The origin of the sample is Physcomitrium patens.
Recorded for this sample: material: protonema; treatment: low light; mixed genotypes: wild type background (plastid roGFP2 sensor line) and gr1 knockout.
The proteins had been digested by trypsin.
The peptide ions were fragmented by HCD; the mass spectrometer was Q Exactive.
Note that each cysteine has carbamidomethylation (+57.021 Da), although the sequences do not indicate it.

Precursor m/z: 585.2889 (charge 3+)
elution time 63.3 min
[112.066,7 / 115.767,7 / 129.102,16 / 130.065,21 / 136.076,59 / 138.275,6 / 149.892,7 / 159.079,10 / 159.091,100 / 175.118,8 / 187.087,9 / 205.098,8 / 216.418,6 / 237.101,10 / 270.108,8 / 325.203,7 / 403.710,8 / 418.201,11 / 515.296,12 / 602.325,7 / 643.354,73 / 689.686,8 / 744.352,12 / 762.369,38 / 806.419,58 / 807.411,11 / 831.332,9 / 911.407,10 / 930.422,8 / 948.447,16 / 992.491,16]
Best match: KSSGSDSIWYGADRPK (prob. 90%)
Mods: none
Chemical formula: C76H116N22O26
Precursor mass error: +1.0 ppm
Matched intensity: 70%
Backbone bonds with an ion: 4 of 15
Order not shown by the fragments: K1-I8, G11-A12, D13-K16
Ions assigned:
| m/z | ion |
|---|---|
| 515.296 | y4 |
| 643.354 | y6 +GA |
| 806.419 | y7 +Y |
| 403.710 | y7 2+ |
| 992.491 | y8 +W |
| 762.369 | b8 |
| 948.447 | b9 +W |
| 129.102 | y1-H2O |
| 744.352 | b8-H2O |
| 136.076 | imm Y |
| 159.091 | imm W |